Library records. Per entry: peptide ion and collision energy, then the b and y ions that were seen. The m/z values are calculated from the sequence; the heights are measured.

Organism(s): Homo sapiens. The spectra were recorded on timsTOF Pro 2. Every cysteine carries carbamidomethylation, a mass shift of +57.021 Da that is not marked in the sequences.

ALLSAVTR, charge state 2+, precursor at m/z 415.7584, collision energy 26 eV
298.213: 154 [b(3)]
375.235: 191 [y(3)]
385.245: 88 [b(4)]
446.272: 232 [y(4)]
456.282: 109 [b(5)]
533.304: 678 [y(5)]
646.388: 999 [y(6)]
759.472: 19 [y(7)]

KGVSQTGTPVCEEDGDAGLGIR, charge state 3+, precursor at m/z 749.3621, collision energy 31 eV
288.203: 127 [y(2)]
345.224: 312 [y(3)]
380.203: 439 [b(8)++]
458.309: 327 [y(4)]
478.264: 521 [b(10)++]
500.283: 283 [b(5)]
501.746: 258 [y(10)++]
515.330: 478 [y(5)]
558.279: 414 [b(11)++]
566.267: 239 [y(11)++]
586.367: 346 [y(6)]
601.330: 439 [b(6)]
622.801: 161 [b(12)++]
646.283: 892 [y(12)++]
658.352: 273 [b(7)]
687.322: 687 [b(13)++]
701.394: 395 [y(7)]
744.343: 755 [y(14)++]
744.835: 341 [b(14)++]
758.416: 668 [y(8)]
759.400: 999 [b(8)]
773.346: 278 [b(15)++]
823.378: 351 [y(16)++]
830.860: 643 [b(16)++]
856.452: 161 [b(9)]
866.378: 336 [b(17)++]
873.442: 507 [y(9)]
873.902: 448 [y(17)++]
894.889: 229 [b(18)++]
951.431: 161 [b(19)++]
955.521: 682 [b(10)]
979.942: 156 [b(20)++]
981.447: 268 [y(19)++]
1002.485: 536 [y(10)]
1115.551: 395 [b(11)]
1131.528: 341 [y(11)]
1244.594: 229 [b(12)]
1291.558: 49 [y(12)]
1373.637: 205 [b(13)]
1488.663: 112 [b(14)]

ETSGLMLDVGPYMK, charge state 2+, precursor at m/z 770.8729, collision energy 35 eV
278.153: 582 [y(2)]
375.151: 599 [b(4)]
488.235: 347 [b(5)]
538.269: 582 [y(4)]
595.291: 668 [y(5)]
619.276: 427 [b(6)]
694.359: 283 [y(6)]
732.360: 460 [b(7)]
809.386: 481 [y(7)]
847.387: 433 [b(8)]
922.470: 780 [y(8)]
946.455: 69 [b(9)]
1003.477: 166 [b(10)]
1053.511: 999 [y(9)]
1166.595: 182 [y(10)]
1223.616: 417 [y(11)]
1263.593: 64 [b(12)]
1310.648: 267 [y(12)]
1394.633: 53 [b(13)]

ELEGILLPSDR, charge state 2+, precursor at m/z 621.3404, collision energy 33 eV
377.178: 138 [y(3)]
429.198: 56 [b(4)]
474.231: 999 [y(4)]
542.282: 353 [b(5)]
587.315: 302 [y(5)]
655.366: 538 [b(6)]
700.399: 891 [y(6)]
768.450: 451 [b(7)]
813.483: 271 [y(7)]
870.504: 538 [y(8)]
999.547: 589 [y(9)]